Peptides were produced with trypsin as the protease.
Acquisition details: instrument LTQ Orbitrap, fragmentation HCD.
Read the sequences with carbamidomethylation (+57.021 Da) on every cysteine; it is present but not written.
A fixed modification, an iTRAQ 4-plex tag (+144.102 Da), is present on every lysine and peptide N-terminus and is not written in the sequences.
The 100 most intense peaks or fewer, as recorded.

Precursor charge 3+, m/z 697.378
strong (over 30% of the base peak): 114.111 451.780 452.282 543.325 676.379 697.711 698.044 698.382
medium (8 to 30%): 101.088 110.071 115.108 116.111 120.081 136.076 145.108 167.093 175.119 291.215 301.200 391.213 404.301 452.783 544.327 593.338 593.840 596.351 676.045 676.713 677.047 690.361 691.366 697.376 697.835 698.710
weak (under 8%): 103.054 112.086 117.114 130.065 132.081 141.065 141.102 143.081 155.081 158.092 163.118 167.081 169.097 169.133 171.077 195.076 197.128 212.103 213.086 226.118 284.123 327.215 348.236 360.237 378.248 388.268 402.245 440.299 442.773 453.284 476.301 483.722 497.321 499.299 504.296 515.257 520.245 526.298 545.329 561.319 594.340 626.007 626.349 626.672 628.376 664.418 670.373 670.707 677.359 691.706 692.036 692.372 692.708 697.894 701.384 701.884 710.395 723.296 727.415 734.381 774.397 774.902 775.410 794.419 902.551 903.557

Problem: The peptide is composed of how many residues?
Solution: It has 17 residues.

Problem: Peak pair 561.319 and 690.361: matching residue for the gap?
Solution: Gap 129.042: glutamate (E), residue mass 129.043.

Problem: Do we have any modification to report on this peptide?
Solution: Yes. Modification(s): oxidation on M2.

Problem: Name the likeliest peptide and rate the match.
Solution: VM[+15.9949]LGETNPADSKPGTIR
How sure: 99%

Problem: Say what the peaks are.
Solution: 175.12 (y1), 543.33 (y5), 902.55 (y7), 451.78 (y7^2), 593.34 (y10^2), 391.21 (b2), 504.30 (b3), 561.32 (b4), 690.36 (b5), 774.40 (b12^2), 158.09 (y1-17), 526.30 (y5-17), 442.77 (y7-18^2), 327.22 (b2-64), 440.30 (b3-64), 497.32 (b4-64), 727.42 (b6-64), 476.30 (a3), 676.05 (parent-64^3), 697.38 (parent^3), 284.12 (int. PAD), 112.09 (imm(R-17)), 145.11 (cleaved tag), 114.11 (reporter), 115.11 (reporter), 116.11 (reporter), 117.11 (reporter), 452.28 (y7^2 iso1), 452.78 (y7^2 iso2), 453.28 (y7^2 iso3), 544.33 (y5 iso1), 545.33 (y5 iso2), 593.84 (y10^2 iso1), 594.34 (y10^2 iso2), 774.90 (b12^2 iso1), 775.41 (b12^2 iso2), 903.56 (y7 iso1)

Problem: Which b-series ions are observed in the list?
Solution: b2, b3, b4, b5 and b12.